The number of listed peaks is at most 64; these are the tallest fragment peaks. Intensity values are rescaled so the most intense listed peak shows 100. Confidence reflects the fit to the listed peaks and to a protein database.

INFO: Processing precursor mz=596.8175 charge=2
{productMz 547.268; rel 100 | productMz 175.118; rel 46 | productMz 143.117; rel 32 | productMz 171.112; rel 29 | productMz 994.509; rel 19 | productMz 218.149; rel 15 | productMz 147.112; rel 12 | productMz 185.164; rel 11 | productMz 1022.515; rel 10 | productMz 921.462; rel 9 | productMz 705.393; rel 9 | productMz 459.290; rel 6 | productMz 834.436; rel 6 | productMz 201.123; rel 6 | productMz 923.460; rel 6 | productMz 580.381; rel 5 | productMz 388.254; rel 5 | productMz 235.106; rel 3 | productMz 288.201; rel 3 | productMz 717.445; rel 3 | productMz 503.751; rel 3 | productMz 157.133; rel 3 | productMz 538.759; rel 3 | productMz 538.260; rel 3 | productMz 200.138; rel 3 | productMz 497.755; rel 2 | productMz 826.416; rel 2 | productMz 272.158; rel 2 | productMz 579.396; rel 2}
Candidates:
  GLTSEM[Oxidation]VAAVAK (very strong)
PTMs: oxidation on M6
Formula: C50H89N13O18S
Monoisotopic mass: 1191.6169 Da
Error: +3.0 ppm
Share of listed intensity explained: 40%
Precursor neutral mass: 1191.620 Da
Peak assignments:
| m/z | ion |
|---|---|
| 143.117 | a2 |
| 147.112 | y1 |
| 171.112 | b2 |
| 200.138 | y2-H2O |
| 201.123 | y2-NH3 |
| 218.149 | y2 |
| 272.158 | b3 |
| 388.254 | y4 |
| 459.290 | y5 |
| 705.393 | y7 |
| 834.436 | y8 |
| 921.462 | y9 |
| 1022.515 | y10 |

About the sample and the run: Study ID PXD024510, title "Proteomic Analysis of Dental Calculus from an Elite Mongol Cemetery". Cleavage enzyme: trypsin. Which instrument? Q Exactive.